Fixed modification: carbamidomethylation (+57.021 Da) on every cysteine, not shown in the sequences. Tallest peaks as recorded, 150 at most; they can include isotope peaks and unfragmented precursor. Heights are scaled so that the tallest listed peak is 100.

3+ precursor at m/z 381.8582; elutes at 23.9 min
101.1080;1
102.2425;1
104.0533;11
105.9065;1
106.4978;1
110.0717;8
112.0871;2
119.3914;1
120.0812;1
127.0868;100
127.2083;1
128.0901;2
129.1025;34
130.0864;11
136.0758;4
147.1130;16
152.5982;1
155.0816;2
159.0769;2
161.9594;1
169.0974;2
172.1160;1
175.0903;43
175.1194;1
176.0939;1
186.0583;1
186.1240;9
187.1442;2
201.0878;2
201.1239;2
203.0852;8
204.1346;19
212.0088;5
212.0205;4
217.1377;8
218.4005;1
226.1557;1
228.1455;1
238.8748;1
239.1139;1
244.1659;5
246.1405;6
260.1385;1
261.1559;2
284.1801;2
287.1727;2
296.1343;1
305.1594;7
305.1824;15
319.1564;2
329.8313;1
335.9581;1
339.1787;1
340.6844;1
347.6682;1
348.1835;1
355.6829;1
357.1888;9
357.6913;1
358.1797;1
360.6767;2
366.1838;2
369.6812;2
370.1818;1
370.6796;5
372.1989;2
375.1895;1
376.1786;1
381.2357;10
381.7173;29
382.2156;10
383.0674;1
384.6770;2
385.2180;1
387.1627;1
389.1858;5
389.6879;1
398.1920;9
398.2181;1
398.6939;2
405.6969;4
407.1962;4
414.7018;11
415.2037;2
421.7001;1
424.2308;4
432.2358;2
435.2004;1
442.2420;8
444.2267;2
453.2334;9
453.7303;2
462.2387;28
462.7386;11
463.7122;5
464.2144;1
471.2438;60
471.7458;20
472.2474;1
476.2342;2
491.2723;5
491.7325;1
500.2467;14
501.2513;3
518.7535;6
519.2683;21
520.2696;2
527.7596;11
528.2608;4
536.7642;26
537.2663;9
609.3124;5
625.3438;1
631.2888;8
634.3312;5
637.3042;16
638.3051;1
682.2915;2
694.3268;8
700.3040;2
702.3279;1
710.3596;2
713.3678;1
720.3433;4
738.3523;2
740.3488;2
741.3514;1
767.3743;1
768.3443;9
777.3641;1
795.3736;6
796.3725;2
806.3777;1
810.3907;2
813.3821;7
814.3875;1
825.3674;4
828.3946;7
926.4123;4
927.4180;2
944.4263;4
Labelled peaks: 147.11 is y1 +K | 204.13 is y2 +G | 305.18 is y3 +T | 442.24 is y4 +H | 713.37 is y6 +RD | 357.19 is y6^2 | 828.39 is y7 +D | 414.70 is y7^2 | 471.24 is y8^2 +L | 536.76 is y9^2 +M | 358.18 is y9^3 | 203.09 is b2 +AM | 702.33 is b6 | 129.10 is y1-H2O | 130.09 is y1-NH3 | 186.12 is y2-H2O | 287.17 is y3-H2O | 424.23 is y4-H2O | 348.18 is y6-H2O^2 | 810.39 is y7-H2O | 405.70 is y7-H2O^2 | 462.24 is y8-H2O^2 | 527.76 is y9-H2O^2 | 175.09 is a2 | 376.18 is precursor-NH3^3 | 159.08 is int. TG | 239.11 is int. HT | 296.13 is int. HTG | 385.22 is int. LDR | 387.16 is int. DRD | 500.25 is int. LDRD | 101.11 is immonium K | 104.05 is immonium M | 110.07 is immonium H | 112.09 is immonium R-NH3 | 176.09 is a2 iso1 | 357.69 is y6^2 iso1 | 415.20 is y7^2 iso1 | 462.74 is y8-H2O^2 iso1 | 471.75 is y8^2 iso1 | 472.25 is y8^2 iso2 | 501.25 is int. LDRD iso1 | 528.26 is y9-H2O^2 iso1 | 537.27 is y9^2 iso1
Sequence: AMLDRDHTGK (0.99)
Theoretical neutral mass: 1142.5502 Da; Precursor error: +2.2 ppm; Explained intensity: 50%; Species: Homo sapiens

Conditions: The sample analysed here came from Homo sapiens. The data were collected using HCD fragmentation.